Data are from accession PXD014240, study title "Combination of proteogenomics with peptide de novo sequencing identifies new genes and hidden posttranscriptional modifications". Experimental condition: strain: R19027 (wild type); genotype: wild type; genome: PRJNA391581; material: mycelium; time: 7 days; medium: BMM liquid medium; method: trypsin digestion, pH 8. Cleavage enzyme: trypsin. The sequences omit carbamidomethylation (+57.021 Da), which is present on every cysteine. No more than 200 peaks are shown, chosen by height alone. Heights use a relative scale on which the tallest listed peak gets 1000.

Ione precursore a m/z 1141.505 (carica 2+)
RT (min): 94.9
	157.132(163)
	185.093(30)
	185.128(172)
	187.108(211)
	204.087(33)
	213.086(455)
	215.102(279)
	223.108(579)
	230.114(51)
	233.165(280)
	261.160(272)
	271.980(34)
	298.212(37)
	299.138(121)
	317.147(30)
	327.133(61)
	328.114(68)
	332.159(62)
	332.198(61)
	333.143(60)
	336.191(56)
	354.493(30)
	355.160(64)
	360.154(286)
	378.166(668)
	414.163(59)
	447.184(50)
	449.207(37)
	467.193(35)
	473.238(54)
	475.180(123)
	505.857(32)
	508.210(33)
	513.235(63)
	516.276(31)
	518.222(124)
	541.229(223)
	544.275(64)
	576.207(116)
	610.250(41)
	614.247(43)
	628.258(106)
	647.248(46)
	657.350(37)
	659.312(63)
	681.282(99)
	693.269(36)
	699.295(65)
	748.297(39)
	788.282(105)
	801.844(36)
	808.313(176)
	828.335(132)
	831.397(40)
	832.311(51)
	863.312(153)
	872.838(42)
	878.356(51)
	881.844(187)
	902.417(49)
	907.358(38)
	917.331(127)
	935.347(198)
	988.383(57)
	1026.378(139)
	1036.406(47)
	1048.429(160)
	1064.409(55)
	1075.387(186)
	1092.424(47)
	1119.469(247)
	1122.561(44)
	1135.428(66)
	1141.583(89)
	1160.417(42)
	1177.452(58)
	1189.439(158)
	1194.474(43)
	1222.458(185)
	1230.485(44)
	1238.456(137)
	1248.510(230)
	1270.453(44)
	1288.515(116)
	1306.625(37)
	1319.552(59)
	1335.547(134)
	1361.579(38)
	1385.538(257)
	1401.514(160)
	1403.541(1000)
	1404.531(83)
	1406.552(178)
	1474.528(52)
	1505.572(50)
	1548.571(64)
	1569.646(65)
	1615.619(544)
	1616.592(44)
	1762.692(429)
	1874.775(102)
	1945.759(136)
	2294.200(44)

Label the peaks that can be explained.
y2 = 223.108, y3 = 336.191, b2 = 215.102, b3 = 378.166, b4 = 541.229, b5 = 628.258, b6 = 699.295, b7 = 828.335, b10 = 1160.417, b11 = 1288.515, b12 = 1403.541, b14 = 1615.619, b14²⁺ = 808.313, b15 = 1762.692, b15²⁺ = 881.844, b3-H2O = 360.154, b5-H2O = 610.250, b6-H2O = 681.282, b12-H2O = 1385.538, b12-H2O²⁺ = 693.269, b15-H2O²⁺ = 872.838, a2 = 187.108, a4 = 513.235, IA-CO internal = 157.132, DP-CO internal = 185.093, IA internal = 185.128, DP internal = 213.086, FI-CO internal = 233.165, FI internal = 261.160, IAI internal = 298.212, YY-CO internal = 299.138, YY internal = 327.133, DPD internal = 328.114, FIA internal = 332.198, YYS internal = 414.163, PDFI internal = 473.238, DPDF internal = 475.180, PDFIA internal = 544.275

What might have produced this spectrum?
DVYYSAEGCDKDPDFIAIFG [firm]

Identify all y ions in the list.
y2 and y3.